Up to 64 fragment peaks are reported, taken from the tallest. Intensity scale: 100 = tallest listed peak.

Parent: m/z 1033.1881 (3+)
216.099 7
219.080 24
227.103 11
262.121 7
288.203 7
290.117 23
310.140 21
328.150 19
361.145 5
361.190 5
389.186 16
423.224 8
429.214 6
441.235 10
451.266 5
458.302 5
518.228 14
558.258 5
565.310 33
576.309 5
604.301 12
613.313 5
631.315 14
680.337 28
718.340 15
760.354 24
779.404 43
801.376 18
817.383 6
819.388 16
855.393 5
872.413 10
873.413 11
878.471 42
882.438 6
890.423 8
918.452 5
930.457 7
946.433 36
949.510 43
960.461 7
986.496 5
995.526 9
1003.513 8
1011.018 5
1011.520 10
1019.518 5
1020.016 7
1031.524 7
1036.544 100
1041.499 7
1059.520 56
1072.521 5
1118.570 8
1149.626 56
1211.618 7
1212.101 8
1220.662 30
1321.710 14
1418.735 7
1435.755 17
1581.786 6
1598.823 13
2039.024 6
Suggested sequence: M(ox)AAVELEWIPETLYNTAISAVVDNYIR (confident)
Formula: C140H217N33O44S; Matched intensity: 83%; Backbone bonds with an ion: 21 of 26; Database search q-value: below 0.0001; Protein match: Amyloid protein-binding protein 2 (APPBP2, Q92624); Protein positions: 1-27; Taxon: Homo sapiens; Neutral mass: 3096.542 Da
Annotated peaks:
216.099	int(NT)
219.080	b2
227.103	int(PE)
262.121	a3
288.203	y2
290.117	b3
310.140	int(PET-H2O)
328.150	int(PET)
361.190	a4
389.186	b4
429.214	int(LEW)
441.235	int(IPET)
451.266	y3
518.228	b5
558.258	int(ELEW)
565.310	y4
604.301	int(PETLY)
631.315	b6
680.337	y5
718.340	int(PETLYN)
760.354	b7
779.404	y6
878.471	y7
882.438	b8-CH4SO
946.433	b8
949.510	y8
995.526	b9-CH4SO
1011.018	y18-H2O++
1011.520	y18-NH3++
1019.518	y9-NH3
1020.016	y18++
1031.524	a9
1036.544	y9
1041.499	b9-H2O
1059.520	b9
1149.626	y10
1220.662	y11
1321.710	y12
1418.735	y13-NH3
1435.755	y13
1581.786	y14-NH3
1598.823	y14

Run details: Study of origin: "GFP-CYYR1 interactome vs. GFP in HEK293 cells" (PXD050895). The sample was prepared from Homo sapiens. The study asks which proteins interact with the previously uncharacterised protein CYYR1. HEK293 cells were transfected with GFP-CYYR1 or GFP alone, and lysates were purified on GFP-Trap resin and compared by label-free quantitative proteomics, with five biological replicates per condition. Conditions of this sample: strain: HEK293; material: cell lysate; extract: GFP-Trap affinity pull-down. Peptides were generated by digestion with trypsin. The instrument was Q Exactive HF-X, and the fragmentation method was HCD.